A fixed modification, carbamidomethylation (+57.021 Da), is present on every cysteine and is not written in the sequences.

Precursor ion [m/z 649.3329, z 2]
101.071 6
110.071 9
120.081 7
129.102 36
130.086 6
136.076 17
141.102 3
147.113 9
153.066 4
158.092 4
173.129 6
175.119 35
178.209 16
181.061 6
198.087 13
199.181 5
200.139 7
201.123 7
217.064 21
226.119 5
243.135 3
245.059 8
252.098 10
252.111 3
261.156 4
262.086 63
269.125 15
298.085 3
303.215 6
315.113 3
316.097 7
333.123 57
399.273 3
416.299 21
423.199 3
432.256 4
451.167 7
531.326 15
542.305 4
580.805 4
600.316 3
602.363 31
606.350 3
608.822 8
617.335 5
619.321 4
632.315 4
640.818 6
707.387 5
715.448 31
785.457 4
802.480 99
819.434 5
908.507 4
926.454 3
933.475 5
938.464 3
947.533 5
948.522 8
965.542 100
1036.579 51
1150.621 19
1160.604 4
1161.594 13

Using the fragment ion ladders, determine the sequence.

Precursor at m/z 649.3329 and 2+, hence neutral mass 1296.651 Da.

The y ladder begins at 19.018 (water plus a proton) and is read from the C-terminus:
y1 175.119: +156.101 = R
y2 303.215: +128.096 = K
y3 416.299: +113.084 = L/I
y4 531.326: +115.027 = D
y5 602.363: +71.037 = A
y6 715.448: +113.085 = L/I
y7 802.480: +87.032 = S
y8 965.542: +163.062 = Y
y9 1036.579: +71.037 = A
y10 1150.621: +114.042 = N
The whole peptide (MH+) lies 147.04 above the last y ion, matching M(+15.99)

From the N-terminus, the b series, with one proton (1.007) as its origin:
b2 262.086: +261.079 = a mass that would fit C(+57.02) + T, or M(+15.99) + N
b3 333.123: +71.037 = A

The spectrum matches M[Oxidation]NAYSLADIKR, whose calculated mass is 1296.650 Da. Note that the steps do not separate L from I.

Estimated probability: 0.99
Fragment ions:
- 175.119: y_1
- 303.215: y_2
- 416.299: y_3
- 531.326: y_4
- 602.363: y_5
- 715.448: y_6
- 802.480: y_7
- 965.542: y_8
- 1036.579: y_9
- 1150.621: y_10
- 262.086: b_2
- 333.123: b_3
- 158.092: y_1-NH3
- 399.273: y_3-NH3
- 785.457: y_7-NH3
- 947.533: y_8-H2O
- 948.522: y_8-NH3
- 198.087: b_2-CH4SO
- 245.059: b_2-NH3
- 269.125: b_3-CH4SO
- 315.113: b_3-H2O
- 316.097: b_3-NH3
- 617.335: prec-CH4SO 2+
- 640.818: prec-NH3 2+
- 173.129: internal-SL-CO
- 201.123: internal-SL
- 136.076: immonium Y